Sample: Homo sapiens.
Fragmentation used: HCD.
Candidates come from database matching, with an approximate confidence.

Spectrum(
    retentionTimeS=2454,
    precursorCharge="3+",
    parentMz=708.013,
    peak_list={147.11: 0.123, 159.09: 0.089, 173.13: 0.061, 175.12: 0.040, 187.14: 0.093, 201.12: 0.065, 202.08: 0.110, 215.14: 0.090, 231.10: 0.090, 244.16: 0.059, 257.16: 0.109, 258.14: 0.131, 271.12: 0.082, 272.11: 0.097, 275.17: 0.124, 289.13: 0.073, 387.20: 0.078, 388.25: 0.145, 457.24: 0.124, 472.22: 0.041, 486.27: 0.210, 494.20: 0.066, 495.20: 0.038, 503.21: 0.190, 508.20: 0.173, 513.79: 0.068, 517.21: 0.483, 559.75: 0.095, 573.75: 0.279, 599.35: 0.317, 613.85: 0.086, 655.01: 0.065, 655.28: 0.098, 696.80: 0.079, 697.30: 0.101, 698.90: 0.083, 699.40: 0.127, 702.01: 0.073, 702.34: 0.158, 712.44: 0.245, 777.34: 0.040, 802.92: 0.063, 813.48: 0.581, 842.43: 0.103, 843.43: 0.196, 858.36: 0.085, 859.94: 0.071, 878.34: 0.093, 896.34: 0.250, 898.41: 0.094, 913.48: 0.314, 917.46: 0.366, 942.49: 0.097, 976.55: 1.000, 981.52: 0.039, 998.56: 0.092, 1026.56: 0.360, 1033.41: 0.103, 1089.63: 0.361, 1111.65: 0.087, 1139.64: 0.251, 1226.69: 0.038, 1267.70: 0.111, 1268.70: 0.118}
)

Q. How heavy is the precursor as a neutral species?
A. It comes to 2121.017 Da, via (m/z − 1.00728) × 3.

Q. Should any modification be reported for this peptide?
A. Modified: yes (carbamidomethylation on C1).

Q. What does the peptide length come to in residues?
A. 17 amino acid residues.

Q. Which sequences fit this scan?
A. {"C[Carbamidomethyl]KDDEFTHLYTLIVRPD": 0.99}

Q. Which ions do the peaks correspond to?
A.
internal-TL-CO: 187.14
internal-TL: 215.14
y2: 231.10
b2-H2O: 271.12
b2-NH3: 272.11
b2: 289.13
y3: 387.20
y4: 486.27
b8-H2O++: 508.20
b8++: 517.21
b9++: 573.75
y5: 599.35
y10++: 613.85
b10++: 655.28
b11-H2O++: 696.80
b11-NH3++: 697.30
precursor-H2O+++: 702.01
precursor-NH3+++: 702.34
y6: 712.44
y7: 813.48
y14++: 859.94
b7-H2O: 878.34
b7: 896.34
y15++: 917.46
y8: 976.55
b8: 1033.41
y9: 1089.63
y10: 1226.69

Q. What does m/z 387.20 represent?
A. m/z 387.20: y3, the last 3 residues (RPD), charge 1+.